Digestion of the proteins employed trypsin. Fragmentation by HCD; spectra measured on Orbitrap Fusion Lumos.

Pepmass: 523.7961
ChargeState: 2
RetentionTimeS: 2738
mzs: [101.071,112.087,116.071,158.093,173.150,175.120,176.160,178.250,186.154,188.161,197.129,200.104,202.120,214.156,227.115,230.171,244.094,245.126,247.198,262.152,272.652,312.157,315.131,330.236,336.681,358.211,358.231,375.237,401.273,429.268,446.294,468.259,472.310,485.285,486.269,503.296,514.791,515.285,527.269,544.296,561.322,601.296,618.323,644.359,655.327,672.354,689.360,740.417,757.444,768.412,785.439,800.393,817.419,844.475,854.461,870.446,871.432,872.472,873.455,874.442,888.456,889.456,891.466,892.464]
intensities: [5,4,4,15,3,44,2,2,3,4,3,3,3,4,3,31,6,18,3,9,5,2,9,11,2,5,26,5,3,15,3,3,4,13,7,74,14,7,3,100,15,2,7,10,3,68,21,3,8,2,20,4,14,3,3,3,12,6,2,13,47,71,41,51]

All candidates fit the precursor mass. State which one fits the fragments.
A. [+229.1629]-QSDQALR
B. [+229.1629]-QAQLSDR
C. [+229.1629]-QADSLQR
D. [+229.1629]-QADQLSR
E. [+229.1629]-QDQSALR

D fits best. Number of matched b and y ions: 4 for A, 7 for B, 8 for C, 12 for D and 4 for E.

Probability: 0.99
Peak annotations:
- b3, 544.296
- y4, 503.296
- b4, 672.354
- y1, 175.120
- tag ion, 230.171
- b1, 358.231
- y6, 689.360
- b5, 785.439
- y2-NH3, 245.126
- b2, 429.268
- y1-NH3, 158.093
- p-H2O^2, 514.791
- y4-H2O, 485.285
- a1, 330.236
- a4, 644.359
- internal ADQ, 315.131
- y2, 262.152
- a5, 757.444
- y5, 618.323
- y4-NH3, 486.269
- p-NH3^2, 515.285
- b6, 872.472
- internal DQ, 244.094
- y3, 375.237
- y3-NH3, 358.211
- immonium Q, 101.071
- immonium R-NH3, 112.087
- a2, 401.273
- b6-H2O, 854.461
- b4-NH3, 655.327
- a6, 844.475
- b3-NH3, 527.269
- y5-NH3, 601.296
- b5-NH3, 768.412